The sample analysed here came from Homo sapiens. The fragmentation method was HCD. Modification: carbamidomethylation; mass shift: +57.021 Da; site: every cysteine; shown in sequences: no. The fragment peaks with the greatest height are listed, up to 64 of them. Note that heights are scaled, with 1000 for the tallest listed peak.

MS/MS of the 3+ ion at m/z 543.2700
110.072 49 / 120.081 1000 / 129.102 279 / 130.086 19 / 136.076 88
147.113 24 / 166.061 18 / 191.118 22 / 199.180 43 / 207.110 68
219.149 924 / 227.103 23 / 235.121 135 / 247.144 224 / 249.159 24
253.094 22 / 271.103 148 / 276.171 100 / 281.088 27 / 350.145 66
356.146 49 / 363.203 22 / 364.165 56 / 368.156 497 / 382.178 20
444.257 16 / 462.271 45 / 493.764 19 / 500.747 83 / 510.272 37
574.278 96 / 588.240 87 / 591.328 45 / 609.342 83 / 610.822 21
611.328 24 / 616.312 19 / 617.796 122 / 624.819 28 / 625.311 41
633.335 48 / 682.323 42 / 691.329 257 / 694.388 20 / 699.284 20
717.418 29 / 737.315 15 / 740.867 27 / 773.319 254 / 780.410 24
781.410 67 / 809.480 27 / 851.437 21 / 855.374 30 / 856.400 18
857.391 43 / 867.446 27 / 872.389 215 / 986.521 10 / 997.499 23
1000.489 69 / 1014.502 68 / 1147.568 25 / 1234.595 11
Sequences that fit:
  FVFSFKVGQGYPHD - very strong
Elemental formula: C79H106N18O20; Calculated mass: 1626.7831 Da; Intensity explained: 78%; Protein: NEDD8-conjugating enzyme Ubc12 (UBE2M, P61081); Location: 76-89; Species: Homo sapiens; Neutral mass: 1626.788 Da; Residues whose order the peaks leave open: G8-Q9, G10-Y11, H13-D14
Identified fragments:
| m/z | ion |
|---|---|
| 120.081 | immonium F |
| 219.149 | a2 |
| 368.156 | y3 |
| 691.329 | y12(2+) |
| 773.319 | y7 |
| 247.144 | b2 |
| 872.389 | y8 |
| 271.103 | y2 |
| 235.121 | PH internal |
| 617.796 | y11(2+) |
| 276.171 | FK internal |
| 574.278 | y10(2+) |
| 136.076 | immonium Y |
| 588.240 | y5 |
| 500.747 | y9(2+) |
| 1000.489 | y9 |
| 350.145 | y3-H2O |
| 364.165 | FSF-H2O internal |
| 110.072 | immonium H |
| 462.271 | SFKV internal |
| 682.323 | y12-H2O(2+) |
| 510.272 | FSFK internal |
| 855.374 | y8-NH3 |
| 740.867 | y13(2+) |
| 1147.568 | y10 |
| 253.094 | y2-H2O |
| 363.203 | SFK internal |
| 382.178 | FSF internal |
| 1234.595 | y11 |